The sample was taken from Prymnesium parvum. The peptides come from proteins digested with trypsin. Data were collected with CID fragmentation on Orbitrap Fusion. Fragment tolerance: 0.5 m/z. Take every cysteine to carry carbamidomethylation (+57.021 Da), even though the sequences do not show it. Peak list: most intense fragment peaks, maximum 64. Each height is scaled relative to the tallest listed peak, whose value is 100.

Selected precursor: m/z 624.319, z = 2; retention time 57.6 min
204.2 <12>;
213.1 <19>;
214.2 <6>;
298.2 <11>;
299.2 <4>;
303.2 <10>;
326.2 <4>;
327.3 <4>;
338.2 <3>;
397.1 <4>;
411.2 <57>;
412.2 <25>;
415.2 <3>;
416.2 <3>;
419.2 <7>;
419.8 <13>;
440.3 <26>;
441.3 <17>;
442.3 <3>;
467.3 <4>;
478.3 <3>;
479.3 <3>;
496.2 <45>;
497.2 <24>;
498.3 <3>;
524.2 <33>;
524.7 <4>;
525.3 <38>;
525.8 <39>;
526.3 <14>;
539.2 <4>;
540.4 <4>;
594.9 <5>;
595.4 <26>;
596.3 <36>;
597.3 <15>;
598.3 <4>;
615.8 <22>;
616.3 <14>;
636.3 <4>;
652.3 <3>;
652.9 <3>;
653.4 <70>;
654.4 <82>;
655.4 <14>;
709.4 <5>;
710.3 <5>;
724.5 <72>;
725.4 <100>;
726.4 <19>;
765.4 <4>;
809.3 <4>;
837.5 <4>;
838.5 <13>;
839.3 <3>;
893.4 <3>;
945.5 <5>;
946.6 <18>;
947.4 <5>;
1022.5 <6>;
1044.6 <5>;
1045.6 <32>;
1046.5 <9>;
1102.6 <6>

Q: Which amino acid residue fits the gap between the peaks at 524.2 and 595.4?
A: With a residue mass of 71.0, alanine (A) matches the gap of 71.2.

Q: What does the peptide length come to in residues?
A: 13 residues in total.

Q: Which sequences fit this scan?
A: (pyro)-QSPDIAGGVHVGK (confidence 0.99)

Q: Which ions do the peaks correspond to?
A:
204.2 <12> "y2";
213.1 <19> "unassigned";
214.2 <6> "unassigned";
298.2 <11> "unassigned";
299.2 <4> "unassigned";
303.2 <10> "y3";
326.2 <4> "unassigned";
327.3 <4> "y7++";
338.2 <3> "unassigned";
397.1 <4> "unassigned";
411.2 <57> "b4";
412.2 <25> "unassigned";
415.2 <3> "unassigned";
416.2 <3> "unassigned";
419.2 <7> "y9++";
419.8 <13> "unassigned";
440.3 <26> "y4";
441.3 <17> "unassigned";
442.3 <3> "unassigned";
467.3 <4> "unassigned";
478.3 <3> "unassigned";
479.3 <3> "unassigned";
496.2 <45> "unassigned";
497.2 <24> "unassigned";
498.3 <3> "unassigned";
524.2 <33> "b5";
524.7 <4> "unassigned";
525.3 <38> "y11++";
525.8 <39> "unassigned";
526.3 <14> "unassigned";
539.2 <4> "y5";
540.4 <4> "unassigned";
594.9 <5> "unassigned";
595.4 <26> "b6";
596.3 <36> "y6";
597.3 <15> "y6 isotope";
598.3 <4> "unassigned";
615.8 <22> "unassigned";
616.3 <14> "unassigned";
636.3 <4> "y7-NH3";
652.3 <3> "b7";
652.9 <3> "unassigned";
653.4 <70> "y7";
654.4 <82> "unassigned";
655.4 <14> "unassigned";
709.4 <5> "b8";
710.3 <5> "unassigned";
724.5 <72> "y8";
725.4 <100> "unassigned";
726.4 <19> "unassigned";
765.4 <4> "unassigned";
809.3 <4> "unassigned";
837.5 <4> "y9";
838.5 <13> "unassigned";
839.3 <3> "unassigned";
893.4 <3> "unassigned";
945.5 <5> "b10";
946.6 <18> "unassigned";
947.4 <5> "unassigned";
1022.5 <6> "unassigned";
1044.6 <5> "b11";
1045.6 <32> "unassigned";
1046.5 <9> "unassigned";
1102.6 <6> "unassigned"

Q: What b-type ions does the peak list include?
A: b4, b5, b6, b7, b8, b10 and b11.